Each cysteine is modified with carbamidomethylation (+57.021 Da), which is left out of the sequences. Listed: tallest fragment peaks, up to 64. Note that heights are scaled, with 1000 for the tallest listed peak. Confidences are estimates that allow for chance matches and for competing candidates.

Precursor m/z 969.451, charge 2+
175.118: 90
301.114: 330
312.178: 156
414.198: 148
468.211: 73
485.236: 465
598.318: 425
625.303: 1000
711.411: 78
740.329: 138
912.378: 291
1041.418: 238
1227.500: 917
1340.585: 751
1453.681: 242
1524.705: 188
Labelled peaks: 175.12 (y(1)) | 312.18 (y(2)) | 625.30 (y(5)) | 740.33 (y(6)) | 912.38 (y(8)) | 1041.42 (y(9)) | 1227.50 (y(10)) | 1340.59 (y(11)) | 1453.68 (y(12)) | 1524.71 (y(13)) | 301.11 (b(3)) | 414.20 (b(4)) | 485.24 (b(5)) | 598.32 (b(6)) | 711.41 (b(7)) | 468.21 (b(5)-NH3)
Best match: GDQLAIIWEGDDPSEHR
Probability: 99%
Monoisotopic mass: 1936.8915 Da
Explained intensity: 100%
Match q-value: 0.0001
Source protein: Acetyl-coenzyme A synthetase 1 (acsA1, Q88EH6)
Location: 90-106
Taxon: Pseudomonas putida
Neutral mass: 1936.887 Da
Stretches of unproven order: G1-Q3, G10-D11, P13-E15

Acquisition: The sample was obtained from Pseudomonas putida KT2440. Experimental condition: strain: PaW85 (KT2440 isogenic); material: whole cells; genotype: truA deletion; medium: M9 glucose + casamino acids; time: mid-log phase. Digest: trypsin. Source instrument: LTQ Orbitrap XL.